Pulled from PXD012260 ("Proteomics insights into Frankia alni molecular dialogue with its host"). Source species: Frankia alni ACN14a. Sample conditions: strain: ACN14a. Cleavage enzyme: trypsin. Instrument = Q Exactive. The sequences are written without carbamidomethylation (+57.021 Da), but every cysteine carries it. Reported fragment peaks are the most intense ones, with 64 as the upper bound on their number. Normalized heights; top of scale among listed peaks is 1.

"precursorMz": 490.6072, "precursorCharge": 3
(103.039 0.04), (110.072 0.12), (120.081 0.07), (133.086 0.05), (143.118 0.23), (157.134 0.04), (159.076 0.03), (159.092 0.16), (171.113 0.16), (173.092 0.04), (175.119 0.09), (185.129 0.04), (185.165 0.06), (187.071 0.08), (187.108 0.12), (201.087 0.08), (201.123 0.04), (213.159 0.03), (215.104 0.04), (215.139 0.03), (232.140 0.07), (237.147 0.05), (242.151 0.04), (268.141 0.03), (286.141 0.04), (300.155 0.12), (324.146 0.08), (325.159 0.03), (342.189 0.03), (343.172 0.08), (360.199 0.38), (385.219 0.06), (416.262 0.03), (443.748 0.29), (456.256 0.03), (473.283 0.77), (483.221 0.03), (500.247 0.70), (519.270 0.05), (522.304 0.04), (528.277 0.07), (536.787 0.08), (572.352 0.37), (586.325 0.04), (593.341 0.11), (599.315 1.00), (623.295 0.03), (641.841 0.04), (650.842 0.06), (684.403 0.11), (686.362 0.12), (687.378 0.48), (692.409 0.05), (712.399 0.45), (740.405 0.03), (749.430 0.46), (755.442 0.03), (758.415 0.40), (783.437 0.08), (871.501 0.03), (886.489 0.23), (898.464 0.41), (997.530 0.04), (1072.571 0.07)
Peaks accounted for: 232.140 = y2 +RG, 360.199 = y3 +Q, 473.283 = y4 +I, 237.147 = y4++, 572.352 = y5 +V, 687.378 = y6 +D, 758.415 = y7 +A, 871.501 = y8 +L, 385.219 = b3 +RID, 500.247 = b4 +D, 599.315 = b5 +V, 712.399 = b6 +L, 783.437 = b7 +A, 898.464 = b8 +D, 997.530 = b9 +V, 342.189 = y3-H2O, 343.172 = y3-NH3, 456.256 = y4-NH3, 740.405 = y7-H2O, 483.221 = b4-NH3, 684.403 = a6, 755.442 = a7, 157.134 = int. LA-CO, 159.076 = int. AD-CO, 185.129 = int. LA, 185.165 = int. VL-CO, 187.071 = int. AD, 187.108 = int. DV-CO, 213.159 = int. VL, 215.104 = int. DV, 242.151 = int. IQ, 286.141 = int. ADV
Peptide call: RIDDVLADVIQRG (99%)
Mods: none
Precursor mass error: -0.0 ppm
Matched intensity: 66%
Backbone bonds with an ion: 9 of 12
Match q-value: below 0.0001
Source protein: Potassium channel beta chain (FRAAL5130, Q0RFH3)
Observed mass: 1468.800 Da
Further peaks fit a co-eluting peptide: VAEVWHGVASLFR, charge 3, m/z 490.93; its peaks: 171.113 = b2, 175.119 = y1, 300.155 = b3, 522.304 = y4, 593.341 = y5, 692.409 = y6, 749.430 = y7, 886.489 = y8, 1072.571 = y9